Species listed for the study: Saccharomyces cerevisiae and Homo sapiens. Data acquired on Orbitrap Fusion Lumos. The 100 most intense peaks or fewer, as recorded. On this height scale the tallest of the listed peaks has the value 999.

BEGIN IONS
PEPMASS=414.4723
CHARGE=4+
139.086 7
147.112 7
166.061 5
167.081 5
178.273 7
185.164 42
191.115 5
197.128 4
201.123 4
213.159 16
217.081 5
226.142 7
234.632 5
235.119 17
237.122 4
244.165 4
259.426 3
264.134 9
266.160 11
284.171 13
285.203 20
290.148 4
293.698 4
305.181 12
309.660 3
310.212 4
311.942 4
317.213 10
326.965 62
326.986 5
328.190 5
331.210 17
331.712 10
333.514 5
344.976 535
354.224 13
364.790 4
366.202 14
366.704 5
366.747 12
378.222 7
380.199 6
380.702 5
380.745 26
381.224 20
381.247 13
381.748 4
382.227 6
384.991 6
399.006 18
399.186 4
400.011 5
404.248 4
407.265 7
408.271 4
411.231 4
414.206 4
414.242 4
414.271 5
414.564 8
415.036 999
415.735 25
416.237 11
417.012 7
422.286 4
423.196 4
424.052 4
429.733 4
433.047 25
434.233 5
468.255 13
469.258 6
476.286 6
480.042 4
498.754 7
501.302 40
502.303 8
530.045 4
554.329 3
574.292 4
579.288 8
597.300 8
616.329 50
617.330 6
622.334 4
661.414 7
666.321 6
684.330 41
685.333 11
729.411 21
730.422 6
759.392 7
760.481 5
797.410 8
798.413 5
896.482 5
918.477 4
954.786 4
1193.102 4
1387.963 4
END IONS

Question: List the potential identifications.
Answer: RKS(ph)PPLVISESPHK
How sure: 99%

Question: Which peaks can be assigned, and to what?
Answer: {"147.112": "y1", "191.115": "y3^2+", "226.142": "b4-H3PO4^2+", "234.632": "y4^2+", "266.160": "y2-H2O", "284.171": "y2", "285.203": "b2", "290.148": "y5-H2O^2+", "310.212": "int PLV", "331.210": "b6-H3PO4^2+", "331.712": "b6-H3PO4^2+ iso1", "354.224": "b3-H3PO4", "380.199": "b6^2+", "380.702": "b6^2+ iso1", "380.745": "b7-H3PO4^2+", "381.224": "y3", "381.247": "b7-H3PO4^2+ iso1", "381.748": "b7-H3PO4^2+ iso2", "382.227": "y3 iso1", "407.265": "int PPLV", "408.271": "int PPLV iso1", "429.733": "b7^2+", "468.255": "y4", "469.258": "y4 iso1", "579.288": "y5-H2O", "597.300": "y5", "661.414": "b6-H3PO4", "666.321": "y6-H2O", "684.330": "y6", "685.333": "y6 iso1", "759.392": "b6", "760.481": "b7-H3PO4", "797.410": "y7", "798.413": "y7 iso1", "896.482": "y8"}

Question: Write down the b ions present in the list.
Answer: b2, b6 and b7.

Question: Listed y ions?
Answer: y1, y2, y3, y4, y5, y6, y7 and y8.

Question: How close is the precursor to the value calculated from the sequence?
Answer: Expected m/z 414.4724; deviation -0.2 ppm.

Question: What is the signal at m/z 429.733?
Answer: It is b7^2+ at m/z 429.733: the first 7 residues (RKSPPLV), charge 2+.